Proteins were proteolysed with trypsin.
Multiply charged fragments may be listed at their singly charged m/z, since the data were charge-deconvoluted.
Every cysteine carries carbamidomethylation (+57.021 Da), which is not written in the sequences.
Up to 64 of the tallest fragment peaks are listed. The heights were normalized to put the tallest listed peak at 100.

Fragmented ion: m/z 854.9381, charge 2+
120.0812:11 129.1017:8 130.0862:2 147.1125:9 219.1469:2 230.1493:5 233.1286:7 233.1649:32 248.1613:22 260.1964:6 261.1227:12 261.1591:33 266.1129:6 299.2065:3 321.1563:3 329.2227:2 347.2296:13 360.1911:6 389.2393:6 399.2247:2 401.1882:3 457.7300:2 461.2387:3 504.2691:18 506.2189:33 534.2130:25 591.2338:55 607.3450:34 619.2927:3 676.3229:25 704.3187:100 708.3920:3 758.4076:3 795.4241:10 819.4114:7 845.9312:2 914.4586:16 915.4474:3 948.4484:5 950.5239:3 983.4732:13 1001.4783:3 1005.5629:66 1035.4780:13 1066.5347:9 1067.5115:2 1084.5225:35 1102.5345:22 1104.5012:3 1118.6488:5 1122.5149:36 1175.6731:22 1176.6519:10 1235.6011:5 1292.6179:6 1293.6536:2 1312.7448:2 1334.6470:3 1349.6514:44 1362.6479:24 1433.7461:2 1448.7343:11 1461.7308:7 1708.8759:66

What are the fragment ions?
129.1017 = y1-H2O, 130.0862 = y1-NH3, 147.1125 = y1, 230.1493 = y2-H2O, 233.1286 = internal PY-CO, 248.1613 = y2, 261.1227 = internal PY, 266.1129 = b3, 329.2227 = y3-H2O, 347.2296 = y3, 360.1911 = internal PYV, 399.2247 = internal PIST, 401.1882 = b8++, 457.7300 = b9++, 461.2387 = internal TPYV, 506.2189 = a5, 534.2130 = b5, 591.2338 = b6, 607.3450 = y5, 676.3229 = a7, 704.3187 = b7, 708.3920 = y6, 795.4241 = y7, 845.9312 = parent-H2O++, 914.4586 = b9, 983.4732 = b10-H2O, 1001.4783 = b10, 1005.5629 = y9, 1084.5225 = b11-H2O, 1102.5345 = b11, 1118.6488 = y10, 1175.6731 = y11, 1312.7448 = y12, 1362.6479 = b13, 1461.7308 = b14, 1708.8759 = parent

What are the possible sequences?
[Gln->pyro-Glu]-QGPMHGLPISTPYVTK (99%)